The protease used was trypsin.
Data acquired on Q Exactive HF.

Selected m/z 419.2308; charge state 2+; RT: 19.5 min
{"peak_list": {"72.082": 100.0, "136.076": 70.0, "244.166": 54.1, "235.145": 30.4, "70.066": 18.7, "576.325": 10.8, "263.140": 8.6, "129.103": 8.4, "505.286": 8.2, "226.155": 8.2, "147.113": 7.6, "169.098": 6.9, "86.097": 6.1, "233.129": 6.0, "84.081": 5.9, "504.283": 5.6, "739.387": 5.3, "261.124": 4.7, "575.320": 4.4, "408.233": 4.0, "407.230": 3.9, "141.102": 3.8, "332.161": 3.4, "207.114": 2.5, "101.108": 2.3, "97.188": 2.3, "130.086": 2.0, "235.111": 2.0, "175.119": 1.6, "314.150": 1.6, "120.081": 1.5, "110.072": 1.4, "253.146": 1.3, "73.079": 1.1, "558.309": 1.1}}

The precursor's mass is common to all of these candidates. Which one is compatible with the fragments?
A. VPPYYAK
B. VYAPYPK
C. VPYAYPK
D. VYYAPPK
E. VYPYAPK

VYAPYPK, choice B. Matched b and y ions per candidate: 1 for A, 6 for B, 3 for C, 4 for D and 4 for E.

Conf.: confident, 98%
Explained peaks: 70.07 is imm P | 72.08 is imm V | 84.08 is imm K-NH3 | 101.11 is imm K | 129.10 is y1-H2O | 130.09 is y1-NH3 | 136.08 is imm Y | 141.10 is internal AP-CO | 147.11 is y1 | 169.10 is internal AP | 226.16 is y2-H2O | 233.13 is internal PY-CO | 235.15 is a2 | 244.17 is y2 | 261.12 is internal PY | 263.14 is b2 | 332.16 is internal YAP | 407.23 is y3 | 504.28 is y4 | 575.32 is y5